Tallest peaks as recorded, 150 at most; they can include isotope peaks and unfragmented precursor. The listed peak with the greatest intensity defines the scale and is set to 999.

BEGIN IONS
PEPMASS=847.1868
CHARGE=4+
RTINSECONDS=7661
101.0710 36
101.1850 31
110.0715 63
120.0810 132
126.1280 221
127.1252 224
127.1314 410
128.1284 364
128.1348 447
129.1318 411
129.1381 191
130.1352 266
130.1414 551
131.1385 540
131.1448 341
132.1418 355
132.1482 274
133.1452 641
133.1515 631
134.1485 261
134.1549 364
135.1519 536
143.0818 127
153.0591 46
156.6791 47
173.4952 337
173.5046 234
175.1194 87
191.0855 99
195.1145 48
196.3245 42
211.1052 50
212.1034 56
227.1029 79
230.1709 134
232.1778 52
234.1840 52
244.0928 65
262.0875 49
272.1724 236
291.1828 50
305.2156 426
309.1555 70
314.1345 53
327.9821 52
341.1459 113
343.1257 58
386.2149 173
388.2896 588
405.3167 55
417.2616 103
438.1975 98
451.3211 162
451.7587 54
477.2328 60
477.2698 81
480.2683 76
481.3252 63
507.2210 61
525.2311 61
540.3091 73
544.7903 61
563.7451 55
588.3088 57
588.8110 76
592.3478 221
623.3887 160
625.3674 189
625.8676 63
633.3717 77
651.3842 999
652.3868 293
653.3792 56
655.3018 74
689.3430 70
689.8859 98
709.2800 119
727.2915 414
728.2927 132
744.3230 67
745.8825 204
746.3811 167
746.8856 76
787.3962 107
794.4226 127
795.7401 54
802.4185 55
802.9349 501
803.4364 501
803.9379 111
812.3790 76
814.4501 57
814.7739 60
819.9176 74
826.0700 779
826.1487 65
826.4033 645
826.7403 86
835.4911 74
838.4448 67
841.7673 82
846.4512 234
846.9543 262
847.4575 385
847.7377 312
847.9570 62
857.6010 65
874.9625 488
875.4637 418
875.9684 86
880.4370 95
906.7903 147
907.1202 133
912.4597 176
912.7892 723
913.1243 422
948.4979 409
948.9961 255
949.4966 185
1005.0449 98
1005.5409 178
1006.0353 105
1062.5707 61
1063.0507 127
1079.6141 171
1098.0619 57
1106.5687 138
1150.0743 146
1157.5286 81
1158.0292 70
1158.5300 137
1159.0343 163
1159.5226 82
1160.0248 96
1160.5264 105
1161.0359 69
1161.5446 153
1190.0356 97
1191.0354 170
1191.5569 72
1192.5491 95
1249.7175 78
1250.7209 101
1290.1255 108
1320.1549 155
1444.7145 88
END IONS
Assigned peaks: y1 +R = 175.1194; y3 +PN = 386.2149; y7 = 1079.6141; y7++ = 540.3091; y9 +GI = 1249.7175; y9++ = 625.3674; y10++ +E = 689.8859; y12++ +PE = 802.9349; y14++ +GS = 874.9625; y15++ +F = 948.4979; y16++ +L = 1005.0449; y24+++ = 912.4597; b3 +SMK(+304.21) = 651.3842; b6++ +PPG = 451.7587; b7++ +G = 480.2683; b8++ +E = 544.7903; b9++ +S = 588.3088; b11++ +SD = 689.3430; b12++ +L = 745.8825; y7-NH3 = 1062.5707; y12-NH3++ = 794.4226; b3-H2O = 633.3717; a2 = 191.0855; a3 = 623.3887; PGG internal = 212.1034; GGE internal = 244.0928; PPGG internal = 309.1555; SPE internal = 314.1345; PGGE internal = 341.1459; PPGGE internal = 438.1975; PPGGES internal = 525.2311; immonium F = 120.0810; intact tag = 305.2156; reporter ion = 126.1280; reporter ion = 127.1252; reporter ion = 127.1314; reporter ion = 128.1284; reporter ion = 128.1348; reporter ion = 129.1318; reporter ion = 129.1381; reporter ion = 130.1352; reporter ion = 130.1414; reporter ion = 131.1385; reporter ion = 131.1448; reporter ion = 132.1418; reporter ion = 132.1482; reporter ion = 133.1452; reporter ion = 133.1515; reporter ion = 134.1485; reporter ion = 134.1549; reporter ion = 135.1519; b9++ isotope = 588.8110; y9++ isotope = 625.8676; b3 isotope = 652.3868; b12++ isotope = 746.3811; b12++ 2nd isotope = 746.8856; y12++ isotope = 803.4364; y12++ 2nd isotope = 803.9379; y14++ isotope = 875.4637; y14++ 2nd isotope = 875.9684; y15++ isotope = 948.9961; y15++ 2nd isotope = 949.4966; y16++ isotope = 1005.5409; y16++ 2nd isotope = 1006.0353; y9 isotope = 1250.7209
Best candidate: SMK(+304.21)PPGGESSDLFGSPEEGISSSK(+304.21)PNR
Certainty: firm, 99%
Chemical formula: C132[13C]14H235N35[15N]4O50S
Theoretical neutral mass: 3384.7117 Da
Intensity explained: 57%
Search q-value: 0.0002
Taxon: Mus musculus
Order not fixed by the main ion series: S1-K3, P4-G6, S10-D11, G14-S15, P16-E17, G19-I20, S21-K24, P25-N26

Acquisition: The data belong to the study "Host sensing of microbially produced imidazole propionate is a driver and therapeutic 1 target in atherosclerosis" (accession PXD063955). This one is from Mus musculus. The proteins had been digested by trypsin. Instrument: Orbitrap Fusion; fragmentation: HCD.